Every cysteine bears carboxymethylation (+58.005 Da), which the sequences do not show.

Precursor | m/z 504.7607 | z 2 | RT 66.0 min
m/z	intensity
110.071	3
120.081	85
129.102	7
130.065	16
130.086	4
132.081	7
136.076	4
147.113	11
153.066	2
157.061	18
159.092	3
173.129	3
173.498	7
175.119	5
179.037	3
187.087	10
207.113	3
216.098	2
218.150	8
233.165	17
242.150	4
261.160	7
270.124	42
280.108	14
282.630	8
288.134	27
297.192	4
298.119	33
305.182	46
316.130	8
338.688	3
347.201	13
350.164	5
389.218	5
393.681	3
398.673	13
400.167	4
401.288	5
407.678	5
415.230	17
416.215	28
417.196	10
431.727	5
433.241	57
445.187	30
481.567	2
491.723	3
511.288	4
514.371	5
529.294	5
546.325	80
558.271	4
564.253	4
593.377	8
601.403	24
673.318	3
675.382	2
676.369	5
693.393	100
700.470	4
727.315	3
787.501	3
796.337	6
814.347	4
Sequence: EWFLQSAK [0.99]
Modifications: none
Theoretical neutral mass: 1007.5076 Da
Bonds covered: 6 of 7
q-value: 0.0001
Residues whose order the peaks leave open: E1-W2
Ions assigned:
F immonium 120.081
y1-H2O 129.102
y1-NH3 130.086
y1 147.113
W immonium 159.092
int(QS) 216.098
y2 218.150
int(FL-CO) 233.165
int(LQ) 242.150
int(FL) 261.160
a2 288.134
b2-H2O 298.119
y3 305.182
b2 316.130
y6-NH3++ 338.688
y6++ 347.201
int(FLQ) 389.218
y4-H2O 415.230
y4-NH3 416.215
y7-NH3++ 431.727
y4 433.241
b3-H2O 445.187
y5-NH3 529.294
y5 546.325
b4-H2O 558.271
y6-H2O 675.382
y6-NH3 676.369
y6 693.393

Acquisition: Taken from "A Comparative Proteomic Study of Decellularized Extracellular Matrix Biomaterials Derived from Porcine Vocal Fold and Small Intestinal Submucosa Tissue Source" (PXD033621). The sample was taken from Sus scrofa. Sample details: material: vocal fold; treatment: native (not decellularized). Digestion was done with trypsin. Spectrometer: Orbitrap Fusion.